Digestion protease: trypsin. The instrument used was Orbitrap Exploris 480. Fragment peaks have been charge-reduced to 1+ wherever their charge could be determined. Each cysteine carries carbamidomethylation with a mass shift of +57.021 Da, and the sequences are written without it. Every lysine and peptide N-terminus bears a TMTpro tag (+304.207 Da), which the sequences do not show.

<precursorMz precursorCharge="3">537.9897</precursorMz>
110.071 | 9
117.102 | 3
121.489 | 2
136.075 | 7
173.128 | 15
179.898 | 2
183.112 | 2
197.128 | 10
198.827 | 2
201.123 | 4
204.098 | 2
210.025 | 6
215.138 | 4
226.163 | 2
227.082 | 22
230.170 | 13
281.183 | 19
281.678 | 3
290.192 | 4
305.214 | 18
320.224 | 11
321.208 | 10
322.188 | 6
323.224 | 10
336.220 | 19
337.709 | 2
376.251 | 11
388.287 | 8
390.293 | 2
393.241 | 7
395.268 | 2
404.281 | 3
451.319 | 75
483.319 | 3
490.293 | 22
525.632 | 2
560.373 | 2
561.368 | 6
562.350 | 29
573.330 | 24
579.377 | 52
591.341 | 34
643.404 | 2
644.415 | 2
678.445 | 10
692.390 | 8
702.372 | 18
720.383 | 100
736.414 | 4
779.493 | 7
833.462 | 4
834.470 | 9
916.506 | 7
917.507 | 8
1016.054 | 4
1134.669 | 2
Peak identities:
451.32 → y1
226.16 → y1++
579.38 → y2
290.19 → y2++
678.45 → y3
779.49 → y4
376.25 → b1
490.29 → b2
591.34 → b3
720.38 → b4
833.46 → b5
561.37 → y2-H2O
562.35 → y2-NH3
281.68 → y2-NH3++
573.33 → b3-H2O
702.37 → b4-H2O
916.51 → b6-H2O
692.39 → a4
173.13 → int(TV-CO)
183.11 → int(TV-H2O)
197.13 → int(IT-H2O)
201.12 → int(TV)
215.14 → int(IT)
305.21 → cleaved tag
917.51 → b6-H2O isotope
Plausible peptides:
#1 ANTEITVQK: secure
Elemental formula: C58[13C]14H124N14[15N]4O22
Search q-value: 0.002
Precursor neutral mass: 1610.947 Da